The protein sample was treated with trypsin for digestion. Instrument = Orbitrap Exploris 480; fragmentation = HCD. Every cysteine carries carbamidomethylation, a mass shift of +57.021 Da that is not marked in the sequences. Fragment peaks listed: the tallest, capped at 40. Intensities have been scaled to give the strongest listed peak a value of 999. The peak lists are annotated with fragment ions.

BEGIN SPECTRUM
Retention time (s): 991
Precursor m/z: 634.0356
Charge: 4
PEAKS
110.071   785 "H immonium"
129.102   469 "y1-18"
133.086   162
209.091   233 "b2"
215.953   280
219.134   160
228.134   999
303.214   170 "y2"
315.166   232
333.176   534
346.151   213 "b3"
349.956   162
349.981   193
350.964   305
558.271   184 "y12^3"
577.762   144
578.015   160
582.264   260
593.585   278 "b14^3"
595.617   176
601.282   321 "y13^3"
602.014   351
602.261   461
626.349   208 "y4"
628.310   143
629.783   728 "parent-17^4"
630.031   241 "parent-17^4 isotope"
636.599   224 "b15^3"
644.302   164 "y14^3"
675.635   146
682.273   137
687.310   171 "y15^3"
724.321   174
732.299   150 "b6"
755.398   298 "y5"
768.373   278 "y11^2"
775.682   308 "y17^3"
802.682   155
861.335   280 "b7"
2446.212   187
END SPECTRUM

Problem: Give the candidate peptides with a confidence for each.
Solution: [Gln->pyro-Glu]-QPHQEEEHEQKEEHEWHRK (99%)

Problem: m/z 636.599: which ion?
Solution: The peak at m/z 636.599 is assigned to b15^3, which represents the first 15 residues (QPHQEEEHEQKEEHE), charge 3+.